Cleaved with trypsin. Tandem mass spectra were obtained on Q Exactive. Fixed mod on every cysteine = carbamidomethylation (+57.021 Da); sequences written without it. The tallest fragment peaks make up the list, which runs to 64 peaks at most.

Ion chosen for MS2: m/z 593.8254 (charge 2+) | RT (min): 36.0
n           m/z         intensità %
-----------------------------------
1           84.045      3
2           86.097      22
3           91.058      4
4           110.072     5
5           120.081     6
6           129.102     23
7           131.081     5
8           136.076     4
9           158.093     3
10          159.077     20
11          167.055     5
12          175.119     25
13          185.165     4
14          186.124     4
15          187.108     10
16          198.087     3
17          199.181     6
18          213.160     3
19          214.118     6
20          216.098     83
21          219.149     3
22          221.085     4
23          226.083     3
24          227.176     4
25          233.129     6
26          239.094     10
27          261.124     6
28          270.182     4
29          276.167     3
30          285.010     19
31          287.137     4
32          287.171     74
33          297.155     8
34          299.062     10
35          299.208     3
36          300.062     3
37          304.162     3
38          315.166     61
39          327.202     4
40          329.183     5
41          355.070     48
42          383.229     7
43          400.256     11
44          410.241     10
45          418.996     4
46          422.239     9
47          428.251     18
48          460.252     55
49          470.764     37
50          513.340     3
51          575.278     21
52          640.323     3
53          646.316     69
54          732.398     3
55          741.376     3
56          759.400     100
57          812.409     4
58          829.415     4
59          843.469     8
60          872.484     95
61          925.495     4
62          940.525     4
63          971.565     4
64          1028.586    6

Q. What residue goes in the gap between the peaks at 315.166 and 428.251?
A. They sit 113.085 apart, and that matches leucine or isoleucine (L/I) (residue mass 113.084).

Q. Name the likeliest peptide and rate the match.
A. TGGVILADGVER
Confidence: firm

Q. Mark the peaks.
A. 175.119 = y1 +R, 304.162 = y2 +E, 460.252 = y4 +GV, 575.278 = y5 +D, 646.316 = y6 +A, 759.400 = y7 +L, 872.484 = y8 +I, 159.077 = b2 +TG, 216.098 = b3 +G, 315.166 = b4 +V, 428.251 = b5 +I, 158.093 = y1-NH3, 287.137 = y2-NH3, 198.087 = b3-H2O, 297.155 = b4-H2O, 410.241 = b5-H2O, 131.081 = a2, 287.171 = a4, 400.256 = a5, 185.165 = internal VI-CO, 199.181 = internal IL-CO, 213.160 = internal VI, 214.118 = internal GGV, 227.176 = internal IL, 270.182 = internal GVI, 327.202 = internal GGVI, 84.045 = E-H2O immonium, 86.097 = L/I immonium

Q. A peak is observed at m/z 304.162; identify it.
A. m/z 304.162 is assigned as y2, that is, the last 2 residues (ER), charge 1+.

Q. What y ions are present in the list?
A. y1, y2, y4, y5, y6, y7 and y8.